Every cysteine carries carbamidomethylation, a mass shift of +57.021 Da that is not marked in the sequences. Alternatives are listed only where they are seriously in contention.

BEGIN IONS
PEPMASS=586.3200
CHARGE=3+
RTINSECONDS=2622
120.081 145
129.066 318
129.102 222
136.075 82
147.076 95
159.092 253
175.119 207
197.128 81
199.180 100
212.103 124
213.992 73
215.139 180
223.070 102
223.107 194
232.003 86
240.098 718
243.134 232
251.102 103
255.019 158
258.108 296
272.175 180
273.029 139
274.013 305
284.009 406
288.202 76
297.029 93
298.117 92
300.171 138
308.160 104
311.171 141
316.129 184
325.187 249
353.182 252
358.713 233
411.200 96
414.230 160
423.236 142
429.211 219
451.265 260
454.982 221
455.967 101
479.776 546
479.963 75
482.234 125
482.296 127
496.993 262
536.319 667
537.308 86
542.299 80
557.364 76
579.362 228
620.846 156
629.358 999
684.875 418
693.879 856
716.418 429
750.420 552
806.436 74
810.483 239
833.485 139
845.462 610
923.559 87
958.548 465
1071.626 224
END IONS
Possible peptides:
1) EQIEWLIEHKYIR | 0.99
Calculated mass: 1755.9308 Da
Error: +4.2 ppm
Share of listed intensity explained: 68%
Bond coverage: 11 of 12
From protein: Cullin-5 (CUL5, Q93034)
Protein's organism: Homo sapiens
Observed mass: 1755.938 Da
Residues the ladder does not order: E1-Q2
Matched peaks: 136.075 -> Y immonium, 159.092 -> W immonium, 175.119 -> y1, 215.139 -> internal IE-CO, 240.098 -> b2-H2O, 243.134 -> internal IE, 258.108 -> b2, 272.175 -> internal WL-CO, 288.202 -> y2, 298.117 -> internal EW-H2O, 300.171 -> internal WL, 316.129 -> internal EW, 353.182 -> b3-H2O, 358.713 -> y5++, 411.200 -> internal IEW-H2O, 414.230 -> y6-H2O++, 423.236 -> y6++, 429.211 -> internal IEW, 451.265 -> y3, 479.776 -> y7++, 536.319 -> y8++, 542.299 -> internal IEWL, 579.362 -> y4, 620.846 -> y9-NH3++, 629.358 -> y9++, 684.875 -> y10-H2O++, 693.879 -> y10++, 716.418 -> y5, 750.420 -> y11++, 845.462 -> y6, 958.548 -> y7, 1071.626 -> y8

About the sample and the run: Origin (species): Homo sapiens. Peptides were generated by digestion with trypsin. The peptide ions were fragmented by HCD.